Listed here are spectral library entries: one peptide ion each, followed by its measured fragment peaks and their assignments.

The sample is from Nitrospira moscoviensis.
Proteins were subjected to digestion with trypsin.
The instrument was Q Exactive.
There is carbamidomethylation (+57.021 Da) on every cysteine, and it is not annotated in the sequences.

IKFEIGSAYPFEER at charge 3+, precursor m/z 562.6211
119.0490 : 8.42
120.0805 : 14.27 (immonium F)
127.0749 : 9.06
129.1018 : 19.42
130.0642 : 3.84
133.0857 : 6.10
136.0751 : 100.00 (immonium Y)
147.1117 : 2.78
157.0853 : 3.97
158.0914 : 3.81 (y_1-NH3)
171.1119 : 2.59 (int. IG)
173.1272 : 3.88
175.1181 : 21.07 (y_1)
198.0866 : 2.77
201.1103 : 3.31
215.1375 : 2.11
217.1324 : 13.89 (int. PF-CO)
227.1008 : 2.14
242.1850 : 3.49 (b_2)
245.1267 : 6.72 (int. PF)
249.1222 : 3.47 (int. FE-CO)
269.1227 : 2.27
277.1164 : 7.87 (int. FE)
287.1340 : 2.33 (y_2-NH3)
304.1599 : 19.78 (y_2)
339.1647 : 31.18 (y_5++)
374.1701 : 4.36 (int. PFE)
433.2028 : 15.05 (y_3)
483.2781 : 2.14
503.2123 : 3.63 (int. PFEE)
580.2698 : 28.83 (y_4)
660.2925 : 5.42 (y_5-NH3)
677.3218 : 79.64 (y_5)
715.3746 : 2.76
733.3787 : 4.21
761.3812 : 2.63
775.4365 : 3.06 (b_7)
828.4548 : 2.70 (b_8-H2O)
840.3826 : 4.26 (y_6)
846.4625 : 6.34 (b_8)
Chance of being right: 98%